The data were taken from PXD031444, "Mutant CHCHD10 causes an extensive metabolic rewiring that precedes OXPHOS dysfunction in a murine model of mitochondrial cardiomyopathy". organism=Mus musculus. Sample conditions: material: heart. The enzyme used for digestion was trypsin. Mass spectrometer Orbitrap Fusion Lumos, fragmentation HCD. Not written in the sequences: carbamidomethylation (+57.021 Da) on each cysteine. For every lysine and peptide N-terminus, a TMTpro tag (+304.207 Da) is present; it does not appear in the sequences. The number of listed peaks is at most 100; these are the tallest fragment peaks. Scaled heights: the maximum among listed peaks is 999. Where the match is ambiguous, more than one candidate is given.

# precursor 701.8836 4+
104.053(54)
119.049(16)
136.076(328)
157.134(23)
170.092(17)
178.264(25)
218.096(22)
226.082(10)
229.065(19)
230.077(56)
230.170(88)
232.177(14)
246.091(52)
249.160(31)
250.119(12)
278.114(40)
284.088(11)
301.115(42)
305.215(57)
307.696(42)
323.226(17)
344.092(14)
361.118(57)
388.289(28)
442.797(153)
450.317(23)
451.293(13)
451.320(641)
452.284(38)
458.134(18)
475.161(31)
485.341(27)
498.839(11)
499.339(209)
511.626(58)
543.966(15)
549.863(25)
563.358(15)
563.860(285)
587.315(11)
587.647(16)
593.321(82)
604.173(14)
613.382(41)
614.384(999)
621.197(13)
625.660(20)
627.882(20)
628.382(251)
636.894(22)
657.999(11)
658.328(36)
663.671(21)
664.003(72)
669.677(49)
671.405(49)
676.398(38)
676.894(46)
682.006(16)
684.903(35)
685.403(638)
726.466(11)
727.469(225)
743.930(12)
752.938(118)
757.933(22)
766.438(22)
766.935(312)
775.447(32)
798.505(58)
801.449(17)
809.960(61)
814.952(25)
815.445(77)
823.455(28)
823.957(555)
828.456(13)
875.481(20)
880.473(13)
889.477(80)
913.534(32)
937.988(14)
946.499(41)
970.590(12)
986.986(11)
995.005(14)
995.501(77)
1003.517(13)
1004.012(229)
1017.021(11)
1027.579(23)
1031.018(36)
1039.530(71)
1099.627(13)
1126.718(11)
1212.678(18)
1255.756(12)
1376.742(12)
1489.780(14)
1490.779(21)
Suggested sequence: FKLEENYNMNDALYK - confident
Modifications: only the fixed ones
Monoisotopic mass: 2803.5036 Da
Error: +0.6 ppm
Share of listed intensity explained: 80%
Neutral mass: 2803.505 Da
Residues whose order the peaks leave open: none
Assigned peaks: 104.053 -> immonium M; 136.076 -> immonium Y; 218.096 -> internal NM-28; 230.077 -> internal ND; 246.091 -> internal NM; 250.119 -> internal NY-28; 278.114 -> internal NY; 301.115 -> internal NDA; 305.215 -> tag ion; 307.696 -> y2^2; 361.118 -> internal MND; 442.797 -> b2^2; 451.320 -> y1; 452.284 -> b1; 475.161 -> internal NMND; 499.339 -> b3^2; 563.860 -> b4^2; 614.384 -> y2; 628.382 -> b5^2; 676.398 -> b6-18^2; 676.894 -> b6-17^2; 685.403 -> b6^2; 727.469 -> y3; 757.933 -> b7-18^2; 766.935 -> b7^2; 798.505 -> y4; 814.952 -> b8-18^2; 815.445 -> b8-17^2; 823.957 -> b8^2; 880.473 -> b9-18^2; 889.477 -> b9^2; 913.534 -> y5; 937.988 -> b10-17^2; 946.499 -> b10^2; 995.005 -> b11-18^2; 995.501 -> b11-17^2; 1004.012 -> b11^2; 1027.579 -> y6; 1031.018 -> b12-17^2; 1039.530 -> b12^2; 1126.718 -> b4; 1255.756 -> b5